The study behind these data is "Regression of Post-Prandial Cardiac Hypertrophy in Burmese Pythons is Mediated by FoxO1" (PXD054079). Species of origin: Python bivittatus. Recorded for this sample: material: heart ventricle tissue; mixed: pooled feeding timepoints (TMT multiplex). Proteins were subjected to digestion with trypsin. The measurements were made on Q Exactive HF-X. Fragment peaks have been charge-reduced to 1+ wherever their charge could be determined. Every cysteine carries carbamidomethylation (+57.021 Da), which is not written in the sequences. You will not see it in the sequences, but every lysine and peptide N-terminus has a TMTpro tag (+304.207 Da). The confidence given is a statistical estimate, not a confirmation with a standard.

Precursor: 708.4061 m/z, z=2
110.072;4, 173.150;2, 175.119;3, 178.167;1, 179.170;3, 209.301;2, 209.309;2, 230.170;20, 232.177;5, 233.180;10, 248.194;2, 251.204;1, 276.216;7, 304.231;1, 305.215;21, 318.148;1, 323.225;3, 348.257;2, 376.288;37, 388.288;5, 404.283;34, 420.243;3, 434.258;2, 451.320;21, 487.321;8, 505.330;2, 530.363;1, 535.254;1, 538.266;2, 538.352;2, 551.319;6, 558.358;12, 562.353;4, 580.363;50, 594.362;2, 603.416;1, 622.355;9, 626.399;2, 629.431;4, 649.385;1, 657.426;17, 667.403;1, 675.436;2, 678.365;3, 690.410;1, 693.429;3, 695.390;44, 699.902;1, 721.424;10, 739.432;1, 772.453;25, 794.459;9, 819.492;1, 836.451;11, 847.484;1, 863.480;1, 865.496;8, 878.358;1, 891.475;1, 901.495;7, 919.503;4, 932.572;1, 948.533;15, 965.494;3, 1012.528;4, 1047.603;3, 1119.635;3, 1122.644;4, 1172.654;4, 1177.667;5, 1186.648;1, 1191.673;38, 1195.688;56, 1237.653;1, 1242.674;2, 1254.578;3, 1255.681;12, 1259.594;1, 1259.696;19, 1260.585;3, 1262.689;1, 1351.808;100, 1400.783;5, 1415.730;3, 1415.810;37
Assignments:
| m/z | ion |
|---|---|
| 451.320 | y(1)+ +K |
| 580.363 | y(2)+ +E |
| 695.390 | y(3)+ +N[+0.9840] |
| 794.459 | y(4)+ +V |
| 865.496 | y(5)+ +A |
| 1012.528 | y(6)+ +M[+15.9949] |
| 404.283 | b(1)+ +V |
| 551.319 | b(2)+ +M[+15.9949] |
| 622.355 | b(3)+ +A |
| 721.424 | b(4)+ +V |
| 836.451 | b(5)+ +N[+0.9840] |
| 965.494 | b(6)+ +E |
| 562.353 | y(2)-H2O+ |
| 678.365 | y(3)-NH3+ |
| 847.484 | y(5)-H2O+ |
| 948.533 | y(6)-CH4SO+ |
| 487.321 | b(2)-CH4SO+ |
| 558.358 | b(3)-CH4SO+ |
| 657.426 | b(4)-CH4SO+ |
| 772.453 | b(5)-CH4SO+ |
| 901.495 | b(6)-CH4SO+ |
| 376.288 | a(1)+ |
| 594.362 | a(3)+ |
| 693.429 | a(4)+ |
| 1415.810 | parent+ |
| 318.148 | internal M[+15.9949]AV |
| 305.215 | cleaved tag |
Possible sequences:
1. VM[+15.9949]AVN[+0.9840]EK (confidence 99%)
Mods: oxidation on M2 and deamidation on N5
Formula: C49[13C]14H108N10[15N]4O19S
Monoisotopic mass: 1414.7987 Da
Matched intensity: 52%
Backbone bonds with an ion: 6 of 6
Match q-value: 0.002
Taxon: Python bivittatus